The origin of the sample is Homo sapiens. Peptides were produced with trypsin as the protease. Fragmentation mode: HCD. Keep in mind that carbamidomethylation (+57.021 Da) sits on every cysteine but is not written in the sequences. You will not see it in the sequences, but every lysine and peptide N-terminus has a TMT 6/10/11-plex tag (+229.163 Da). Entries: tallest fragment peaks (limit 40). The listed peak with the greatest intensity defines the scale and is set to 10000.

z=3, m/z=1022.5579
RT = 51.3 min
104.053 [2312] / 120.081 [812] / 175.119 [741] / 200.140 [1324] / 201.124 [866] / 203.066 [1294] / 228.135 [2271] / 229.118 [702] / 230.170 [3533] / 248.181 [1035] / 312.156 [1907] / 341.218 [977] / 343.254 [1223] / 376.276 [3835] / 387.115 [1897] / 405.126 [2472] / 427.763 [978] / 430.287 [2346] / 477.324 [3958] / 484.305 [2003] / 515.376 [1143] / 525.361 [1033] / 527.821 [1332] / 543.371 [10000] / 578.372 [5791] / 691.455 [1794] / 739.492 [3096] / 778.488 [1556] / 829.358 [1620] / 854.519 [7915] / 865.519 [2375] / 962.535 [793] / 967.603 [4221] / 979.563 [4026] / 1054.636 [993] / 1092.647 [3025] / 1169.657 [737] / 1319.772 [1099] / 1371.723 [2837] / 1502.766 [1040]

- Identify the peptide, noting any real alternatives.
  1. ISIPVDISDSDMMLNIINSSITTK (confidence 99%)

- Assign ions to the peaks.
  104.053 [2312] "immonium M" / 120.081 [812] "unknown" / 175.119 [741] "unknown" / 200.140 [1324] "internal LN-CO" / 201.124 [866] "internal SI" / 203.066 [1294] "internal SD" / 228.135 [2271] "internal LN" / 229.118 [702] "internal DI" / 230.170 [3533] "cleaved tag" / 248.181 [1035] "unknown" / 312.156 [1907] "internal PVD" / 341.218 [977] "internal LNI" / 343.254 [1223] "b1" / 376.276 [3835] "y1" / 387.115 [1897] "unknown" / 405.126 [2472] "internal SDSD" / 427.763 [978] "unknown" / 430.287 [2346] "b2" / 477.324 [3958] "y2" / 484.305 [2003] "unknown" / 515.376 [1143] "a3" / 525.361 [1033] "b3-H2O" / 527.821 [1332] "unknown" / 543.371 [10000] "b3" / 578.372 [5791] "y3" / 691.455 [1794] "y4" / 739.492 [3096] "b5" / 778.488 [1556] "y5" / 829.358 [1620] "unknown" / 854.519 [7915] "b6" / 865.519 [2375] "y6" / 962.535 [793] "y7-NH3" / 967.603 [4221] "b7" / 979.563 [4026] "y7" / 1054.636 [993] "b8" / 1092.647 [3025] "y8" / 1169.657 [737] "b9" / 1319.772 [1099] "y10" / 1371.723 [2837] "b11" / 1502.766 [1040] "b12"

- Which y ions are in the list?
  y1, y2, y3, y4, y5, y6, y7, y8 and y10.

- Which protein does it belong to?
  T-complex protein 1 subunit gamma (CCT3, P49368), residues 140 to 163.

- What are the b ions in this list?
  b1, b2, b3, b5, b6, b7, b8, b9, b11 and b12.

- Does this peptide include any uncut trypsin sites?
  No, none.